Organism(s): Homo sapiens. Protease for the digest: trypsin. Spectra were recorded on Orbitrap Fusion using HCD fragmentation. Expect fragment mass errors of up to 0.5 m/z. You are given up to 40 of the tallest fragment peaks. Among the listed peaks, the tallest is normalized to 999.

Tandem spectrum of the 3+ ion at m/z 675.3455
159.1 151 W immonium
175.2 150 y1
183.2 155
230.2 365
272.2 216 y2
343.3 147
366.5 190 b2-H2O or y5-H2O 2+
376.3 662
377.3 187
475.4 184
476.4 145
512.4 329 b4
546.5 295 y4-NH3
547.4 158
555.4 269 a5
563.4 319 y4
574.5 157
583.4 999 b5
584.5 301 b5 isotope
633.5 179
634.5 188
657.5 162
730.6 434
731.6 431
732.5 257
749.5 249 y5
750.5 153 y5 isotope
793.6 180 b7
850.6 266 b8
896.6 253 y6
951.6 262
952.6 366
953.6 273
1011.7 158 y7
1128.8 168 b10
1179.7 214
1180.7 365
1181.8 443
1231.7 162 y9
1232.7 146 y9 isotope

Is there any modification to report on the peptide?
Yes: a TMT 6/10/11-plex tag on the N-terminus.

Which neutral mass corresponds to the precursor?
Applying (m/z − 1.00728) × 3 yields 2023.015 Da.

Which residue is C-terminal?
Arginine [R].

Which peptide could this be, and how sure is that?
(tmt)-PGGAAPLGYDFWYQPR
Conf.: 99%

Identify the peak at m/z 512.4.
The signal at m/z 512.4 is annotated b4: the first 4 residues (PGGA), charge 1+.